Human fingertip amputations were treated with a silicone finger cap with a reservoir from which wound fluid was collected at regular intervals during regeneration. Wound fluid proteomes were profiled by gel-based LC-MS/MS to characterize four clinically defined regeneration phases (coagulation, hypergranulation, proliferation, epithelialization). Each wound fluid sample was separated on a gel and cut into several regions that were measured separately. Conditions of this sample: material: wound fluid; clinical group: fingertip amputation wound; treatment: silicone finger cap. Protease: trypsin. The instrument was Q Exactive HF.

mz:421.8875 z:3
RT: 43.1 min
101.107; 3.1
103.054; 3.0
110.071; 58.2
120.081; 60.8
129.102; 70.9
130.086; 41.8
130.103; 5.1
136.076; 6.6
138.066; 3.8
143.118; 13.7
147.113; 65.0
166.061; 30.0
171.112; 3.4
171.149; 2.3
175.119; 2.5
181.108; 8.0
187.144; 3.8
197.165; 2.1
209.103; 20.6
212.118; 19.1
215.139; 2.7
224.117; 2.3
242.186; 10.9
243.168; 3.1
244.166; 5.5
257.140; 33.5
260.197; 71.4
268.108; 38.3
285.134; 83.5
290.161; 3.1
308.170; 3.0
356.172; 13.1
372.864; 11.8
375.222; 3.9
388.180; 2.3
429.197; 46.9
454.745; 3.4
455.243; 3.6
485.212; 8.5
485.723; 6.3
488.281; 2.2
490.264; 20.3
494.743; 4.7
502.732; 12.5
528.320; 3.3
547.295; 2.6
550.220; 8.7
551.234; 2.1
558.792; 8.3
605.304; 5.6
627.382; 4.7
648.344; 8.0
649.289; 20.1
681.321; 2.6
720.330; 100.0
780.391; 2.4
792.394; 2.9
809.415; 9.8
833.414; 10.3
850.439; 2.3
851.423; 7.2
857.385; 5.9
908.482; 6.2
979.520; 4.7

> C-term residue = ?
Lysine, written K.

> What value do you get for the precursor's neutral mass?
1262.641 Da, where the mass equals 3 times (m/z − 1.00728).

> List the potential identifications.
FHAVYRDDLK
Confidence: 0.99

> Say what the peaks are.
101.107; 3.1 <imm(K)>
103.054; 3.0 <?>
110.071; 58.2 <imm(H)>
120.081; 60.8 <imm(F)>
129.102; 70.9 <y1-H2O+>
130.086; 41.8 <y1-NH3+>
130.103; 5.1 <?>
136.076; 6.6 <imm(Y)>
138.066; 3.8 <?>
143.118; 13.7 <int(AV-CO)>
147.113; 65.0 <y1+>
166.061; 30.0 <?>
171.112; 3.4 <int(AV)>
171.149; 2.3 <?>
175.119; 2.5 <?>
181.108; 8.0 <int(HA-CO)>
187.144; 3.8 <?>
197.165; 2.1 <?>
209.103; 20.6 <int(HA)>
212.118; 19.1 <?>
215.139; 2.7 <?>
224.117; 2.3 <?>
242.186; 10.9 <y2-H2O+>
243.168; 3.1 <y2-NH3+>
244.166; 5.5 <?>
257.140; 33.5 <a2+>
260.197; 71.4 <y2+>
268.108; 38.3 <?>
285.134; 83.5 <b2+>
290.161; 3.1 <?>
308.170; 3.0 <int(HAV)>
356.172; 13.1 <b3+>
372.864; 11.8 <y9+++>
375.222; 3.9 <y3+>
388.180; 2.3 <?>
429.197; 46.9 <?>
454.745; 3.4 <y7++>
455.243; 3.6 <b4+>
485.212; 8.5 <?>
485.723; 6.3 <?>
488.281; 2.2 <?>
490.264; 20.3 <y8++>
494.743; 4.7 <?>
502.732; 12.5 <b8++>
528.320; 3.3 <?>
547.295; 2.6 <?>
550.220; 8.7 <?>
551.234; 2.1 <?>
558.792; 8.3 <y9++>
605.304; 5.6 <?>
627.382; 4.7 <?>
648.344; 8.0 <?>
649.289; 20.1 <?>
681.321; 2.6 <?>
720.330; 100.0 <?>
780.391; 2.4 <?>
792.394; 2.9 <y6-NH3+>
809.415; 9.8 <y6+>
833.414; 10.3 <?>
850.439; 2.3 <?>
851.423; 7.2 <?>
857.385; 5.9 <?>
908.482; 6.2 <y7+>
979.520; 4.7 <y8+>